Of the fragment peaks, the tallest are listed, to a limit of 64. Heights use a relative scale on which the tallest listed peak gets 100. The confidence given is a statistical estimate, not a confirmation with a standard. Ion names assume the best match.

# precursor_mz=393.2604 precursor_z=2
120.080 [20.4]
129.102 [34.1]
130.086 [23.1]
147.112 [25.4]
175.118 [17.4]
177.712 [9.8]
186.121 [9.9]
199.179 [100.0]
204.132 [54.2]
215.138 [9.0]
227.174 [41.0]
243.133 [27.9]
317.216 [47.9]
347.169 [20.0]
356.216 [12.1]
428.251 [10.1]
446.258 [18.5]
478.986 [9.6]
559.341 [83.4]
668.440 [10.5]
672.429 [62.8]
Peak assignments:
y1 +K 147.112
y2 +G 204.132
y3 +I 317.216
y4 +E 446.258
y5 +L 559.341
y6 +L 672.429
b2 +IL 227.174
y1-H2O 129.102
y1-NH3 130.086
y2-H2O 186.121
y4-H2O 428.251
a2 199.179
int. LE-CO 215.138
int. LE 243.133
int. LLE 356.216
Peptide candidates: {"ILLEIGK": 0.99}
Chemical formula: C37H68N8O10
Error: +0.5 ppm
Cleavages seen: 6 of 6
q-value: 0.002
Species: Caenorhabditis elegans
Neutral mass: 784.506 Da

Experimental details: Taxon: Caenorhabditis elegans. The sample: material: embryos; treatment: heat stress (26 °C); extract: GFP-Trap immunoprecipitation. The peptides come from proteins digested with trypsin. MS2 spectra: HCD, acquired on Orbitrap Exploris 480.